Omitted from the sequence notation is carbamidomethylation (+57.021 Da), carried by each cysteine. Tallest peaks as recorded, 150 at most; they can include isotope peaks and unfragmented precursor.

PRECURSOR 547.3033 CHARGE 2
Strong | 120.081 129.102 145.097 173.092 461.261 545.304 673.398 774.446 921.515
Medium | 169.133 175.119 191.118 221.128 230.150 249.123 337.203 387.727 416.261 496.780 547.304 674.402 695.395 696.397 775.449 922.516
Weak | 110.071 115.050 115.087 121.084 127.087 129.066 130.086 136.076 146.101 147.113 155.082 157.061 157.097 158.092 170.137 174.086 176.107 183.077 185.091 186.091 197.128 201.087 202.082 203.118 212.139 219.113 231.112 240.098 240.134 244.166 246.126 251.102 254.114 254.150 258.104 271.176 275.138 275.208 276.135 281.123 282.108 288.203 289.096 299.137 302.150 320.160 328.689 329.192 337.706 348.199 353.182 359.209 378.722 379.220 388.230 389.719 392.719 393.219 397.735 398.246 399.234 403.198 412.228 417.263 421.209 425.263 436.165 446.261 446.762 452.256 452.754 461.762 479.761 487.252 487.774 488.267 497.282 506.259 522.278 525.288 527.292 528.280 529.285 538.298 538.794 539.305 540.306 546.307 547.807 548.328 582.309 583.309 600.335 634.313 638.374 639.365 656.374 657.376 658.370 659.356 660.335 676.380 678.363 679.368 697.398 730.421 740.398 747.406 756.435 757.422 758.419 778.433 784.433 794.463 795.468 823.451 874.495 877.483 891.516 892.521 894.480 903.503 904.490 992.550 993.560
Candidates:
1. TAFTKEQLR (high, 99%)
Modifications: none; Chemical formula: C48H80N14O15; Calculated mass: 1092.5928 Da; Precursor mass error: -0.6 ppm; Neutral mass: 1092.592 Da; Order not shown by the fragments: none
Fragment ions: {"120.08": "F immonium", "121.08": "F immonium M+1", "145.10": "a2", "146.10": "a2 M+1", "155.08": "b2-H2O", "158.09": "y1-NH3", "173.09": "b2", "175.12": "y1", "191.12": "internal-AF-CO", "212.14": "internal-TK-H2O", "219.11": "internal-AF", "221.13": "internal-FT-CO", "230.15": "internal-TK", "231.11": "internal-FT-H2O", "249.12": "internal-FT", "271.18": "y2-NH3", "288.20": "y2", "302.15": "b3-H2O", "320.16": "b3", "328.69": "y5-NH3++", "329.19": "y5-NH3++ M+1", "337.20": "y5++", "337.71": "y5++ M+1", "378.72": "y6-H2O++", "379.22": "y6-H2O++ M+1", "387.73": "y6++", "388.23": "y6++ M+1", "399.23": "y3-NH3", "403.20": "b4-H2O", "416.26": "y3", "417.26": "y3 M+1", "421.21": "b4", "452.26": "y7-H2O++", "452.75": "y7-H2O++ M+1", "461.26": "y7++", "461.76": "y7++ M+1", "487.25": "internal-TKEQ", "487.77": "y8-H2O++", "488.27": "y8-NH3++", "496.78": "y8++", "497.28": "y8++ M+1", "506.26": "internal-FTKE", "527.29": "y4-H2O", "528.28": "y4-NH3", "529.29": "y4-NH3 M+1", "538.30": "p-H2O++", "545.30": "y4", "546.31": "y4 M+1", "547.30": "p++", "547.81": "p++ M+1", "656.37": "y5-NH3", "657.38": "y5-NH3 M+1", "660.34": "b6-H2O", "673.40": "y5", "674.40": "y5 M+1", "756.44": "y6-H2O", "757.42": "y6-NH3", "758.42": "y6-NH3 M+1", "774.45": "y6", "775.45": "y6 M+1", "903.50": "y7-H2O", "904.49": "y7-NH3", "921.52": "y7", "922.52": "y7 M+1", "992.55": "y8", "993.56": "y8 M+1"}

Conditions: Sample details: run type: standard. Fragmentation used: HCD. Origin: chemical peptide synthesis.